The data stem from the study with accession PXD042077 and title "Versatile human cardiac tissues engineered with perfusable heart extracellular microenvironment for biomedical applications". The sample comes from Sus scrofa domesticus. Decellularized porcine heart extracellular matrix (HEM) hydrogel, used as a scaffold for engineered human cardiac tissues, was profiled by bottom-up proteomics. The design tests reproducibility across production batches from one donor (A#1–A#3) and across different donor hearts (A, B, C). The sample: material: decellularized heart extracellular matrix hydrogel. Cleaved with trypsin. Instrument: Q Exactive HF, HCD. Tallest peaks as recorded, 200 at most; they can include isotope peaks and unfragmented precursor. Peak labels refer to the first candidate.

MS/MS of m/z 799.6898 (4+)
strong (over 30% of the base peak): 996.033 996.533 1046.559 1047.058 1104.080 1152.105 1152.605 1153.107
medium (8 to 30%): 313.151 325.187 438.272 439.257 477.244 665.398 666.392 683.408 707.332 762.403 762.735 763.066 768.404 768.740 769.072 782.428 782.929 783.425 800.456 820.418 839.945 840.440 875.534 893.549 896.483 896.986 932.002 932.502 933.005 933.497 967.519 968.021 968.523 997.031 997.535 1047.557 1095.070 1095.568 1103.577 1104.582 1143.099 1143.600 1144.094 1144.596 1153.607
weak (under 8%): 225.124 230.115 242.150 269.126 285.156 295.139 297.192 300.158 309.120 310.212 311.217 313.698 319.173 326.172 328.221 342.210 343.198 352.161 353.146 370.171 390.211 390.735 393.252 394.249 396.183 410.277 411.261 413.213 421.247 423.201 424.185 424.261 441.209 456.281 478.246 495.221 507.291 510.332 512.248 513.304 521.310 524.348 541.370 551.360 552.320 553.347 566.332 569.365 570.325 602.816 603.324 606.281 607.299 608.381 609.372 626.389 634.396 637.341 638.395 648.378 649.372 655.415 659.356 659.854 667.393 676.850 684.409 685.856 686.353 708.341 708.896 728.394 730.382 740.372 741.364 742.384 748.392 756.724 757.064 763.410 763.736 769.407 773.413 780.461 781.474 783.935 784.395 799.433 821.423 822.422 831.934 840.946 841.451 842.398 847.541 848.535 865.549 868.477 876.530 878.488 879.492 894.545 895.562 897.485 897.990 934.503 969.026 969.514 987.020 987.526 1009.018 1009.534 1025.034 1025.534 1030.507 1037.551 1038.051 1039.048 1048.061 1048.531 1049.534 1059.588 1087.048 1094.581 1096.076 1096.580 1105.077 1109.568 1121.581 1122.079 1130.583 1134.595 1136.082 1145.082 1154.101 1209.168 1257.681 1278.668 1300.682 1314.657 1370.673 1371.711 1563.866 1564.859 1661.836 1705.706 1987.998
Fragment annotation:
mz,ion
319.173,y3
390.211,y4
477.244,y5
606.281,y6
707.332,y7
820.418,y8
1048.531,y10
602.816,y11^2+
659.356,y12^2+
708.896,y13^2+
1563.866,y14
782.428,y14^2+
839.945,y15^2+
896.483,y16^2+
932.002,y17^2+
967.519,y18^2+
996.033,y19^2+
1046.559,y20^2+
1103.577,y21^2+
1152.105,y22^2+
768.404,y22^3+
242.150,b2
343.198,b3
456.281,b4
569.365,b5
626.389,b6
683.408,b7
780.461,b8
893.549,b9
1030.507,y10-18
1300.682,y12-17
1661.836,y15-17
987.020,y19-18^2+
987.526,y19-17^2+
1037.551,y20-18^2+
1094.581,y21-18^2+
1095.070,y21-17^2+
1143.099,y22-18^2+
1143.600,y22-17^2+
225.124,b2-17
325.187,b3-18
326.172,b3-17
438.272,b4-18
439.257,b4-17
551.360,b5-18
608.381,b6-18
665.398,b7-18
875.534,b9-18
541.370,a5
655.415,a7
865.549,a9
230.115,int(TGA)
295.139,int(PNT-18)
300.158,int(ALD)
310.212,int(LTL-18)
313.151,int(PNT)
328.221,int(LTL)
370.171,int(PNTG)
441.209,int(PNTGA)
512.248,int(PNTGAA)
311.217,int(LTL-18) M+1
478.246,y5 M+1
659.854,y12^2+ M+1
684.409,b7 M+1
708.341,y7 M+1
768.740,y22^3+ M+1
769.072,y22^3+ M+2
769.407,y22^3+ M+3
782.929,y14^2+ M+1
783.425,y14^2+ M+2
821.423,y8 M+1
822.422,y8 M+2
840.440,y15^2+ M+1
840.946,y15^2+ M+2
841.451,y15^2+ M+3
876.530,b9-18 M+1
894.545,b9 M+1
896.986,y16^2+ M+1
897.485,y16^2+ M+2
897.990,y16^2+ M+3
932.502,y17^2+ M+1
933.005,y17^2+ M+2
968.021,y18^2+ M+1
968.523,y18^2+ M+2
969.026,y18^2+ M+3
996.533,y19^2+ M+1
997.031,y19^2+ M+2
997.535,y19^2+ M+3
1038.051,y20-18^2+ M+1
1047.058,y20^2+ M+1
1047.557,y20^2+ M+2
1048.061,y20^2+ M+3
1049.534,y10 M+1
1095.568,y21-17^2+ M+1
1096.076,y21-17^2+ M+2
1096.580,y21-17^2+ M+3
1104.080,y21^2+ M+1
1104.582,y21^2+ M+2
1105.077,y21^2+ M+3
1144.094,y22-17^2+ M+1
1144.596,y22-17^2+ M+2
1152.605,y22^2+ M+1
1153.107,y22^2+ M+2
1153.607,y22^2+ M+3
1564.859,y14 M+1
Ranking:
  QLTLLGGPIPNTGAALDFVLRDILTESAGSR, probability 0.99
PTMs: none
Elemental formula: C141H235N39O45
Calculated mass: 3194.7299 Da
Precursor mass error: +0.1 ppm
Explained intensity: 81%
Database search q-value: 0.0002
Observed mass: 3194.730 Da
Order not fixed by the main ion series: Q1-L2, D22-I23, G29-R31